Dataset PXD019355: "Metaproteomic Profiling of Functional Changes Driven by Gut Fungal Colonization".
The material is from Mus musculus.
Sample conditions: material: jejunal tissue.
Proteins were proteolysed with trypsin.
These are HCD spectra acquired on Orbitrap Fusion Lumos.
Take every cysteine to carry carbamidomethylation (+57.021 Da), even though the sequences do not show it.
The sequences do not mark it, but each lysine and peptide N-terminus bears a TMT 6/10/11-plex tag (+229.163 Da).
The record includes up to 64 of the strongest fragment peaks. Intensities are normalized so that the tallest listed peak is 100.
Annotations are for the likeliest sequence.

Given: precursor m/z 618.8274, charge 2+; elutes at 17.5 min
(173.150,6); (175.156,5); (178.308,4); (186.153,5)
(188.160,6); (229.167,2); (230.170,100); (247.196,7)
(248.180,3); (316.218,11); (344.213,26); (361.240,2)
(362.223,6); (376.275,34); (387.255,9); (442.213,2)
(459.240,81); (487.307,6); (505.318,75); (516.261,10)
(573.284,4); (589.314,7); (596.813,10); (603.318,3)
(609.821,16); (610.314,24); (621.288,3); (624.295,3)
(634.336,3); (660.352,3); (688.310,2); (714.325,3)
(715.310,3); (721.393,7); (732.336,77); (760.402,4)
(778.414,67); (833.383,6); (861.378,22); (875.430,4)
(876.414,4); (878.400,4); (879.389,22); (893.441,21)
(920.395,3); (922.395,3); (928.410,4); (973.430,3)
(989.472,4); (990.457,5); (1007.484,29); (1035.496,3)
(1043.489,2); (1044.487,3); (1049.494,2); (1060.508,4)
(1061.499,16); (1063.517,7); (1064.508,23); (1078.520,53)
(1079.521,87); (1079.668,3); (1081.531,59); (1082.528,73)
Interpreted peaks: 376.275 = y1 +K, 505.318 = y2 +E, 721.393 = y4 +TD, 778.414 = y5 +G, 893.441 = y6 +D, 344.213 = b1 +N, 459.240 = b2 +D, 516.261 = b3 +G, 732.336 = b5 +TD, 861.378 = b6 +E, 487.307 = y2-18, 603.318 = y3-17, 760.402 = y5-18, 875.430 = y6-18, 876.414 = y6-17, 442.213 = b2-17, 714.325 = b5-18, 715.310 = b5-17, 316.218 = a1, 833.383 = a6, 609.821 = precursor-18(2+), 610.314 = precursor-17(2+), 230.170 = intact tag
Rank 1: NDGTDEK
How sure: 98%
PTMs: only the fixed ones
Monoisotopic mass: 1235.6399 Da
Precursor error: +0.2 ppm
Intensity explained: 55%
Cleavages seen: 5 of 6
Measured neutral mass: 1235.640 Da
Termini: one end was not made by the enzyme
Stretches of unproven order: T4-D5